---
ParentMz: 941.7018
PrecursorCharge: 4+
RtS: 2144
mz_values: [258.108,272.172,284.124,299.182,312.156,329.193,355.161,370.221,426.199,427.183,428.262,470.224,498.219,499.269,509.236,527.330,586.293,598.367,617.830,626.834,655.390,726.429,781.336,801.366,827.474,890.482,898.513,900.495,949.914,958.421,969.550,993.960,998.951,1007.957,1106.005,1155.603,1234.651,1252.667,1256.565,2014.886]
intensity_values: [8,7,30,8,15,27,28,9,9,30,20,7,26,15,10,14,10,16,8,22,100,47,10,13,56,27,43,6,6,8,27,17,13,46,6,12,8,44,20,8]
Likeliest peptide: RAAAESKGESGQDQADEQGVPVDDAPGEAATAGAVVGPR
Probability: 0.99
Close rivals: -
Chemical formula: C153H247N49O62
Calculated monoisotopic mass: 3762.7681 Da
Mass error: +2.6 ppm
Matched intensity: 91%
Bonds covered: 20 of 38
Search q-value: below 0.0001
Neutral mass: 3762.778 Da
Order not shown by the fragments: R1-A3, K7-D16, E17-G19, P21-V22, D23-A25, G27-E28, P38-R39
Explained peaks: {"258.108": "int EQ", "272.172": "y(2)", "284.124": "int DAP", "299.182": "b(3)", "312.156": "int PVD", "329.193": "y(3)", "355.161": "int APGE", "370.221": "b(4)", "426.199": "int PGEAA", "427.183": "int PVDD", "428.262": "y(4)", "498.219": "int PVDDA", "499.269": "b(5)", "527.330": "y(5)", "586.293": "b(6)", "598.367": "y(6)", "617.830": "y(14)-H2O(2+)", "626.834": "y(14)(2+)", "655.390": "y(7)", "726.429": "y(8)", "801.366": "b(16)(2+)", "827.474": "y(9)", "898.513": "y(10)", "949.914": "b(19)-NH3(2+)", "958.421": "b(19)(2+)", "969.550": "y(11)", "998.951": "b(20)-H2O(2+)", "1007.957": "b(20)(2+)", "1106.005": "b(22)(2+)", "1155.603": "y(13)", "1234.651": "y(14)-H2O", "1252.667": "y(14)", "1256.565": "b(25)(2+)", "2014.886": "b(20)"}

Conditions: The sample originates from Streptomyces peucetius subsp. caesius. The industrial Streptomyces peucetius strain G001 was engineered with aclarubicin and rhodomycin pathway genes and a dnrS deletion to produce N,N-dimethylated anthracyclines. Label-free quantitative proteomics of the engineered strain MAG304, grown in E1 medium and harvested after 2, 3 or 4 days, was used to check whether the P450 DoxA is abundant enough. Digest: trypsin. Mass spectrometer Q Exactive HF, fragmentation HCD.